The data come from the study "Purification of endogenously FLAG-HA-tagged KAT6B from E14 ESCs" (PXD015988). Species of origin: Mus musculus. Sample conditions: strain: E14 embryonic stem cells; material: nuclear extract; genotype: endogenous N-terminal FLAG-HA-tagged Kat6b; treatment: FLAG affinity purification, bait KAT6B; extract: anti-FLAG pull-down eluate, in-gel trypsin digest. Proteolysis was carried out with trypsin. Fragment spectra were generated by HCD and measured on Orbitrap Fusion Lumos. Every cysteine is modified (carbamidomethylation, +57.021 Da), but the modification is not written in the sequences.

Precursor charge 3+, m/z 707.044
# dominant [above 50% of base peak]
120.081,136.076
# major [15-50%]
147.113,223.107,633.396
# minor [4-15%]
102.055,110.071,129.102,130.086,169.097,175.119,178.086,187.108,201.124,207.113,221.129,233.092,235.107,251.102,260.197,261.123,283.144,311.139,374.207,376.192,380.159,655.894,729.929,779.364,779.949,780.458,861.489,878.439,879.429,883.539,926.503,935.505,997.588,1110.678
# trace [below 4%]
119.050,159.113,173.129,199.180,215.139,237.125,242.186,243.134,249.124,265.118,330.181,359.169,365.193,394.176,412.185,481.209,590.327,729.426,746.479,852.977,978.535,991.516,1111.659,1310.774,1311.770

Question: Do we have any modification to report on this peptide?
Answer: No, none to report.

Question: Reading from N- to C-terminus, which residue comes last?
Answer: K (lysine).

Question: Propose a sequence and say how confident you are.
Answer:
  YSFYTFSLLNHLPYIIK | firm, 99%

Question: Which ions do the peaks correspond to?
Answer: [(110.071, "imm H"), (120.081, "imm F"), (129.102, "y(1)-H2O"), (130.086, "y(1)-NH3"), (136.076, "imm Y"), (147.113, "y(1)"), (173.129, "internal SL-CO"), (201.124, "internal SL"), (207.113, "internal SF-CO"), (221.129, "internal TF-CO"), (223.107, "a(2)"), (233.092, "b(2)-H2O"), (235.107, "internal SF"), (237.125, "internal YT-CO"), (242.186, "y(2)-H2O"), (249.124, "internal TF"), (251.102, "b(2)"), (260.197, "y(2)"), (261.123, "internal PY"), (265.118, "internal YT"), (283.144, "internal FY-CO"), (311.139, "internal FY"), (365.193, "internal LNH"), (374.207, "internal LPY"), (380.159, "b(3)-H2O"), (394.176, "internal FYT-H2O"), (412.185, "internal FYT"), (633.396, "y(5)"), (655.894, "y(11)^2+"), (729.426, "y(12)^2+"), (729.929, "y(12)^2+ iso1"), (746.479, "y(6)"), (779.949, "y(13)^2+"), (780.458, "y(13)^2+ iso1"), (852.977, "y(14)-NH3^2+"), (861.489, "y(14)^2+"), (883.539, "y(7)"), (926.503, "y(15)-NH3^2+"), (978.535, "y(16)^2+"), (997.588, "y(8)"), (1310.774, "y(11)"), (1311.770, "y(11) iso1")]